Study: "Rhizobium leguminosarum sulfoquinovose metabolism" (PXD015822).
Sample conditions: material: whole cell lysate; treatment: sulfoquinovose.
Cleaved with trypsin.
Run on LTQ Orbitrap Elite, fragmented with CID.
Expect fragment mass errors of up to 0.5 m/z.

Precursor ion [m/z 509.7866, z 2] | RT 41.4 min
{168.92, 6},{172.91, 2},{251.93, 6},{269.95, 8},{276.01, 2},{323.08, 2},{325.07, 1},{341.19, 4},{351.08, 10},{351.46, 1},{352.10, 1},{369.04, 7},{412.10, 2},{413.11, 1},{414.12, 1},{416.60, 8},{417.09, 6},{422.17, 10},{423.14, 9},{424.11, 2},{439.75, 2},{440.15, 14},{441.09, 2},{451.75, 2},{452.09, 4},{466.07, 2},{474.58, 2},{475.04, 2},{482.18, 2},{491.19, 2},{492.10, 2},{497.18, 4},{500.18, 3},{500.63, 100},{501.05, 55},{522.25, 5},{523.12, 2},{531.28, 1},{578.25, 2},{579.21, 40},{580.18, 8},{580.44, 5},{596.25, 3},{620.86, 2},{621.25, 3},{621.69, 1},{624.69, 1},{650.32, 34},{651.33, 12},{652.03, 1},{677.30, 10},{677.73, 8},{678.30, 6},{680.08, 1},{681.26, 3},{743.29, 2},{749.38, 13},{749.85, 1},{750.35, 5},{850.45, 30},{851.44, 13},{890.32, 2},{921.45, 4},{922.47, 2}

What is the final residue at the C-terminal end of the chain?
R = arginine.

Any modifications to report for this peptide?
No modification to report.

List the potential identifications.
PATVAGVFTR (prob. 99%)

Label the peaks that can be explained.
423.14,y3 +FTR
522.25,y4 +V
579.21,y5 +G
650.32,y6 +A
749.38,y7 +V
850.45,y8 +T
921.45,y9 +A
168.92,b2 +PA
269.95,b3 +T
369.04,b4 +V
440.15,b5 +A
497.18,b6 +G
596.25,b7 +V
743.29,b8 +F
416.60,y8-H2O^2+
251.93,b3-H2O
351.08,b4-H2O
422.17,b5-H2O
578.25,b7-H2O
341.19,a4
500.63,parent-H2O^2+
424.11,y3 isotope
441.09,b5 isotope
523.12,y4 isotope
580.18,y5 isotope
651.33,y6 isotope
851.44,y8 isotope
922.47,y9 isotope

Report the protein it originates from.
Arginine biosynthesis bifunctional protein ArgJ (argJ, A0A2K9Z8Q9, Rhizobium leguminosarum), residues 52 to 61 (not unique: other genes encoding it, 1).

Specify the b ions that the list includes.
b2, b3, b4, b5, b6, b7 and b8.

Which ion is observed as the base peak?
m/z: 500.63 | Ion: parent-H2O^2+ | Description: the whole peptide after loss of water